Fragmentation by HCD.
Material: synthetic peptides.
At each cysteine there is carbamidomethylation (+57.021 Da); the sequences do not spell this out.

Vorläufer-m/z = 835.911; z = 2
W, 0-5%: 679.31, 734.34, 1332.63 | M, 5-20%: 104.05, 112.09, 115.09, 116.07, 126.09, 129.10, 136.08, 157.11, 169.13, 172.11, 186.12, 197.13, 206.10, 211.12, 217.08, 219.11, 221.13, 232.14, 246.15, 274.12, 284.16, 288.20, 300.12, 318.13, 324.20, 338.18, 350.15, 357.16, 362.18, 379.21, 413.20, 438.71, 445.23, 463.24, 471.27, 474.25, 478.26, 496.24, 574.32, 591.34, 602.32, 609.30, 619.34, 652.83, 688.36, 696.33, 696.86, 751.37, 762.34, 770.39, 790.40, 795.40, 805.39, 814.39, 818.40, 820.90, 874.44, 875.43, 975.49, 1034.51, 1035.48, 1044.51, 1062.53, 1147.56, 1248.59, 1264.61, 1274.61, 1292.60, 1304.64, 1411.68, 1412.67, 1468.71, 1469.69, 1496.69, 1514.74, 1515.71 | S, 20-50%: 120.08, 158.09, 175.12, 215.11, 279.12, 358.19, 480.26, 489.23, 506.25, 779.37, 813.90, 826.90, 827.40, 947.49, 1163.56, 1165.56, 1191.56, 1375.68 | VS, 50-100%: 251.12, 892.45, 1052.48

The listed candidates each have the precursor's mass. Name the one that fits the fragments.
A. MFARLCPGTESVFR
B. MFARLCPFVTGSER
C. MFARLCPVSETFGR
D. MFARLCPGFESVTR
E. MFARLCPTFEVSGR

Best fit: C

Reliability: 99%
Fragment assignments: 104.05 [imm(M)]; 112.09 [imm(R-17)]; 120.08 [imm(F)]; 157.11 [y1-18]; 158.09 [y1-17]; 169.13 [internal PV-28]; 175.12 [y1]; 197.13 [internal PV]; 215.11 [y2-17]; 217.08 [internal SE]; 219.11 [internal FA]; 232.14 [y2]; 251.12 [a2]; 274.12 [internal LC]; 279.12 [b2]; 284.16 [internal PVS]; 300.12 [internal SET-18]; 318.13 [internal SET]; 350.15 [b3]; 357.16 [internal CPV]; 362.18 [y3-17]; 379.21 [y3]; 413.20 [internal PVSE]; 438.71 [b7^2+]; 478.26 [a4]; 480.26 [y4]; 489.23 [b4-17]; 506.25 [b4]; 591.34 [a5]; 602.32 [b5-17]; 609.30 [y5]; 619.34 [b5]; 652.83 [y11-17^2+]; 696.33 [y6]; 696.86 [y12^2+]; 751.37 [a6]; 762.34 [b6-17]; 770.39 [y13^2+]; 779.37 [b6]; 795.40 [y7]; 826.90 [precursor-18^2+]; 827.40 [precursor-17^2+]; 874.44 [y8-18]; 875.43 [y8-17]; 892.45 [y8]; 947.49 [a8]; 975.49 [b8]; 1044.51 [b9-18]; 1052.48 [y9]; 1147.56 [y10-18]; 1163.56 [a10]; 1165.56 [y10]; 1191.56 [b10]; 1264.61 [a11]; 1274.61 [b11-18]; 1292.60 [b11]; 1304.64 [y11-17]; 1375.68 [y12-17]; 1468.71 [a13]; 1496.69 [b13]